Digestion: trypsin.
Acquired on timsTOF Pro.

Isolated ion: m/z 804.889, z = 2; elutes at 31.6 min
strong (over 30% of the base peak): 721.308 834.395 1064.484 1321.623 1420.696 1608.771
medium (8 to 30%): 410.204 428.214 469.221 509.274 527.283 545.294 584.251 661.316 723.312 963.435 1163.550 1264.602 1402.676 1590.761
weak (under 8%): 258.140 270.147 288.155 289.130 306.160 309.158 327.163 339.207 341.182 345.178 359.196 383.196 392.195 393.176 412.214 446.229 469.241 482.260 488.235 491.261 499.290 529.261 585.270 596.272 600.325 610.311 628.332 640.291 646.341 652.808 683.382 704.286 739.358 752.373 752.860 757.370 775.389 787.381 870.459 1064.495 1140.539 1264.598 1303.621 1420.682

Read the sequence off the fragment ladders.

For the precursor at m/z 804.889 in charge state 2+, the neutral mass is 1607.763 Da.

y ladder, starting at 19.018 for water plus a proton, read from the C-terminus:
y2 306.160: +287.142 = a gap (could be M + R, or T + W, in either order)
y3 469.221: +163.061 = Y
y4 584.251: +115.030 = D
y5 721.308: +137.057 = H
y6 834.395: +113.087 = L/I
y7 963.435: +129.040 = E
y8 1064.484: +101.049 = T
y9 1163.550: +99.066 = V
y10 1264.598: +101.048 = T
y11 1321.623: +57.025 = G
y12 1420.682: +99.059 = V
Interval from the last y ion to the full peptide (MH+): 188.09 = a gap (could be S + T, in either order)

b fragments, read from the N-terminus, starting with one proton (1.007):
b? 288.155: +287.148 = a gap (could be M + R, in either order)
b? 345.178: +57.023 = G
b? 446.229: +101.051 = T
b? 545.294: +99.065 = V
b? 646.341: +101.047 = T
b? 775.389: +129.048 = E
b? 1303.621: +528.232 = residues not identified by this step
From the last b ion up to MH+ less water: 287.14 = a gap (could be M + R, or T + W, in either order)

That gives [gap 188.09]VGTVTELHDY[gap 287.142]; these steps do not settle the rest. I and L are not distinguished.

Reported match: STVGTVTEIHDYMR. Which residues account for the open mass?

188.09: ST, 188.080 by calculation
287.142: MR, 287.142 by calculation
Whole peptide: calculated 1607.761 Da, measured 1607.763.

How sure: 0.99
Fragment ions: 1608.771 (precursor), 1064.484 (y8), 1321.623 (y11), 721.308 (y5), 834.395 (y6), 963.435 (y7), 1163.550 (y9), 661.316 (y11^2), 469.221 (y3), 527.283 (b6-H2O), 584.251 (y4), 428.214 (b5-H2O), 545.294 (b6), 1402.676 (y12-H2O), 270.147 (b3-H2O), 652.808 (y11-NH3^2), 446.229 (b5), 628.332 (b7-H2O), 646.341 (b7), 288.155 (b3), 345.178 (b4), 752.373 (y13-H2O^2), 1420.682 (y12), 1303.621 (b12), 359.196 (internal-TVGT), 870.459 (b9-H2O), 327.163 (b4-H2O), 757.370 (b8-H2O), 704.286 (y5-NH3), 775.389 (b8), 289.130 (y2-NH3), 306.160 (y2), 1264.598 (y10), 752.860 (y13-NH3^2)